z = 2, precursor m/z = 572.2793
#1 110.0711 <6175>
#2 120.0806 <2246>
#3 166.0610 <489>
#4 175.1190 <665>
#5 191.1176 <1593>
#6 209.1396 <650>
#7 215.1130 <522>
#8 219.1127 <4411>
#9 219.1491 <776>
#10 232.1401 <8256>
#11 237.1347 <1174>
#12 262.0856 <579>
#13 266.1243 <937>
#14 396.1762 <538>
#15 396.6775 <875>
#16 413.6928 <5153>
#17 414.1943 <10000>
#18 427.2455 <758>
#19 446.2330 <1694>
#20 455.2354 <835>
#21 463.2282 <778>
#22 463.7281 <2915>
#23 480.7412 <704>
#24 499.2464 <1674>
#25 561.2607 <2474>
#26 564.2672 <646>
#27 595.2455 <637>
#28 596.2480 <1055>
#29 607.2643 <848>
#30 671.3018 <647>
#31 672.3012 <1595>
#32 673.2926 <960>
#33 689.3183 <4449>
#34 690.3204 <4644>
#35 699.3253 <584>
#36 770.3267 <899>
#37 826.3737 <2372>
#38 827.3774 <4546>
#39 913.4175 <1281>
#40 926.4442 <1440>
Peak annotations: 175.1190 is y1; 232.1401 is y2; 446.2330 is y4; 561.2607 is y5; 689.3183 is y6; 826.3737 is y7; 413.6928 is y7(2+); 463.2282 is y8(2+); 219.1127 is b2; 455.2354 is b4; 215.1130 is y2-NH3; 671.3018 is y6-H2O; 672.3012 is y6-NH3; 191.1176 is a2; 427.2455 is a4; 209.1396 is internal-VH-CO; 237.1347 is internal-VH; 266.1243 is internal-HQ; 110.0711 is Imm-H; 120.0806 is Imm-F
First choice: FAVHQDVDGR
Reliability: confident
Could also be: n/a
Mods: none | Matched intensity: 57% | Cleavages seen: 7 of 9 | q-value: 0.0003 | Source protein: Ketol-acid reductoisomerase, chloroplastic (At3g58610, Q05758) | Termini: one end was not made by the enzyme

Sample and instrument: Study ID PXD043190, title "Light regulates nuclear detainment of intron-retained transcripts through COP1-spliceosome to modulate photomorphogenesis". The origin of the sample is Arabidopsis thaliana. The sample: genotype: DCS2 overexpression (YFP tag); treatment: immunoprecipitation bait DCS2 (YFP tag). The sample was digested using trypsin. Which instrument and fragmentation? Orbitrap Fusion and HCD.